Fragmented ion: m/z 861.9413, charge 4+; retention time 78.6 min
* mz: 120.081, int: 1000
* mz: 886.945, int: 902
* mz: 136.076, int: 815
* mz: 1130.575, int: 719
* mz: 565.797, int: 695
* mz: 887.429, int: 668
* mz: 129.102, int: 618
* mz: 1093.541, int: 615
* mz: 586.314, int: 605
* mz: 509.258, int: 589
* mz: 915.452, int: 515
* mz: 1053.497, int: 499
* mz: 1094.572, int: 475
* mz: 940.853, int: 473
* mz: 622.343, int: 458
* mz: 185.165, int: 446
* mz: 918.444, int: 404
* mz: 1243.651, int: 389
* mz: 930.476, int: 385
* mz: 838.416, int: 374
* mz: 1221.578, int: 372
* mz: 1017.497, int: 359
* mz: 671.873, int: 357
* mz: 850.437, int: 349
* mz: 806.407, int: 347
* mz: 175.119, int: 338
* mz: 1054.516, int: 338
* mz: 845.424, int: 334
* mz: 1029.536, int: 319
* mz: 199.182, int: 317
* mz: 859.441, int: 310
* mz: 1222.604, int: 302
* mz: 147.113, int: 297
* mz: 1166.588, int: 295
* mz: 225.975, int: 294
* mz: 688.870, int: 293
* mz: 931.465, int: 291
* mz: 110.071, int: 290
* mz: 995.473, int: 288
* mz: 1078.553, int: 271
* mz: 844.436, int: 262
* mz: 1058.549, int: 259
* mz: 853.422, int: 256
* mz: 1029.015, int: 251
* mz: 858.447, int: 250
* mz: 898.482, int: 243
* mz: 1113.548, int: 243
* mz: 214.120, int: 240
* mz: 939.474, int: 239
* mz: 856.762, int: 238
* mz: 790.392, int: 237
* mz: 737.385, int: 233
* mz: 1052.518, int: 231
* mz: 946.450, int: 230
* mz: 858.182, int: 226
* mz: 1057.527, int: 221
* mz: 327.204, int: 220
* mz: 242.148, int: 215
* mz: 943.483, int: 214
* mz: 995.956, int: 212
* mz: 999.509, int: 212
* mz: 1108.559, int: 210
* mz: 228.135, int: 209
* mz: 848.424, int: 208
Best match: EHLPAPSADVLIVLC[+57.0215]GPPPM[+15.9949]IQYAC[+57.0215]LPNLDK - secure, 99%
Formula: C154H246N38O45S3
Share of listed intensity explained: 47%
Bonds covered: 15 of 30
Protein: NADH-cytochrome b5 reductase (F2P81_006807, A0A2U9BZR4)
Measured neutral mass: 3443.736 Da
Stretches of unproven order: E1-D9, P18-I21, C25-L26, P27-D30
Identified fragments:
147.113: y1 +K
586.314: y5
859.441: y7 +C[+57.0215]L
930.476: y8 +A
1093.541: y9 +Y
1221.578: y10 +Q
838.416: y14^2+
886.945: y15^2+ +P
915.452: y16^2+ +G
995.473: y17^2+ +C[+57.0215]
918.444: b9
1017.497: b10 +V
509.258: b10^2+
1130.575: b11 +L
565.797: b11^2+
1243.651: b12 +I
622.343: b12^2+
671.873: b13^2+ +V
129.102: y1-18
999.509: b10-18
228.135: int(NL)
242.148: int(IQ)
110.071: immonium H
136.076: immonium Y

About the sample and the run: The sample was prepared from Scophthalmus maximus. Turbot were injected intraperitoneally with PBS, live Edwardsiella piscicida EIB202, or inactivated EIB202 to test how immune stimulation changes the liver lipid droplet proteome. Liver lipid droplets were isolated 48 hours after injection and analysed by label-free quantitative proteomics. Conditions of this sample: material: liver lipid droplets; time: 48 hours post-injection; treatment: PBS injection (control). Protease: trypsin. Data were collected with HCD fragmentation on Q Exactive HF.